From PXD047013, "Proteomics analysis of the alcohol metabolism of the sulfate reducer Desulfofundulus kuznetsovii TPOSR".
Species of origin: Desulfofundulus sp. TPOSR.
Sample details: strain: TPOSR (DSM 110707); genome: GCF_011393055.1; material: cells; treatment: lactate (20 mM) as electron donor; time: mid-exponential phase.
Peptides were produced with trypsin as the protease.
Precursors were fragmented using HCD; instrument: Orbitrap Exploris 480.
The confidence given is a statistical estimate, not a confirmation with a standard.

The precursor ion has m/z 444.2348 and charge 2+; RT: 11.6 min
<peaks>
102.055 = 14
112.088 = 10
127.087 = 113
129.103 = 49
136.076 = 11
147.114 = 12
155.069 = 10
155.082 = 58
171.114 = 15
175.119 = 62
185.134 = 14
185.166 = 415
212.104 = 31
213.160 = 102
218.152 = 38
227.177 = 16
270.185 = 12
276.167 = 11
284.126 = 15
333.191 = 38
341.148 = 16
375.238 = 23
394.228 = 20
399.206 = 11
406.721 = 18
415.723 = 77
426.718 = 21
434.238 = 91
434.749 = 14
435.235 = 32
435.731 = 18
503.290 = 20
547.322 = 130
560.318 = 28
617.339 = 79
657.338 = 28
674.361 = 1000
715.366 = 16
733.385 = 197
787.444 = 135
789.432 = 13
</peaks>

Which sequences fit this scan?
GPGELTGTR (0.99)

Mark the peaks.
y1 +R: 175.119
y2 +T: 276.167
y3 +G: 333.191
y4 +T: 434.238
y5 +L: 547.322
y7 +GE: 733.385
y8^2 +P: 415.723
b2 +GP: 155.082
b3 +G: 212.104
b4 +E: 341.148
y7-H2O: 715.366
y8-H2O^2: 406.721
a2: 127.087
precursor-H2O^2: 435.235
int(PGE): 284.126
Imm-E: 102.055
Imm-R-NH3: 112.088